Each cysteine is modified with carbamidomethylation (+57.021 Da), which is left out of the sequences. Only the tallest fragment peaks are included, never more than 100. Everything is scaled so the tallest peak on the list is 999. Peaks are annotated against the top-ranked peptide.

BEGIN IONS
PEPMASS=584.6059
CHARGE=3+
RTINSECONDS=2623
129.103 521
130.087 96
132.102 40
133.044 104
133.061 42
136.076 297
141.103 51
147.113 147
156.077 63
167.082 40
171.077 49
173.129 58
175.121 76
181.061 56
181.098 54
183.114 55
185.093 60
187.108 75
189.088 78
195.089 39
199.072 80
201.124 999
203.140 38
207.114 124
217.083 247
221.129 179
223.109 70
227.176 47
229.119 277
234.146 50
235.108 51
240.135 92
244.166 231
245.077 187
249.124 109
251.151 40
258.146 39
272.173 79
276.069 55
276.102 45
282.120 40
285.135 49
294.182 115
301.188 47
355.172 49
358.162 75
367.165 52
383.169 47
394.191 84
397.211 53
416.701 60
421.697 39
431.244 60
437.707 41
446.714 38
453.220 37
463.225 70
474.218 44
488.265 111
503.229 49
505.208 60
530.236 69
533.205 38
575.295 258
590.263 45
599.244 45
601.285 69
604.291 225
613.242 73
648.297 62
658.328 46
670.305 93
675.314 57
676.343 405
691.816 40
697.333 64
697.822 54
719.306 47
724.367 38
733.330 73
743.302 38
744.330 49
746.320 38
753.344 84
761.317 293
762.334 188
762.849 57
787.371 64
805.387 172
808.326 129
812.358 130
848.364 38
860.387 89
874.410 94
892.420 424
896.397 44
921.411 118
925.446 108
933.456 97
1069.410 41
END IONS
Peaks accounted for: {"y1": 147.113, "y2": 294.182, "y3": 431.244, "y4": 488.265, "y5": 575.295, "y6": 676.343, "y7": 805.387, "y8": 892.420, "y8 2+": 446.714, "y12 2+": 697.822, "b2": 229.119, "b3": 358.162, "b5": 601.285, "b6": 761.317, "b7": 860.387, "y1-H2O": 129.103, "y1-NH3": 130.087, "y6-H2O": 658.328, "y7-H2O": 787.371, "y7-H2O 2+": 394.191, "y8-H2O": 874.410, "y8-H2O 2+": 437.707, "y13-H2O 2+": 753.344, "b6-H2O": 743.302, "a2": 201.124, "int(TS-H2O)": 171.077, "int(VS)": 187.108, "int(TS)": 189.088, "int(GH)": 195.089, "int(SE-H2O)": 199.072, "int(SE)": 217.083, "int(EK-H2O)": 240.135, "int(EK)": 258.146, "int(SGH)": 282.120, "int(HF)": 285.135, "int(TSGH)": 383.169, "int(KDCV)": 503.229, "int(EKDC)": 533.205, "immonium C(cam)": 133.044}
Peptide call: DLEKDCVSETSGHFK
Confidence: 99%
Modifications: only the fixed ones
Mass error: +7.2 ppm
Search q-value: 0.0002
Organism: Nematostella vectensis
Observed mass: 1750.796 Da
Order not shown by the fragments: D1-L2, K4-D5

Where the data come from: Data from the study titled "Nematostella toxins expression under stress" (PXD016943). Sampled organism(s): Nematostella vectensis. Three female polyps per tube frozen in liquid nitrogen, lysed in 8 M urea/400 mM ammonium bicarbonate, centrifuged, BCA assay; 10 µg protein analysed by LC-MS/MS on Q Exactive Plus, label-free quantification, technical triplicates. The sample: material: whole polyps (3 females pooled); strain: North Carolina population; treatment: control (20 °C, normal conditions). Digested with trypsin. The peptide ions were fragmented by HCD.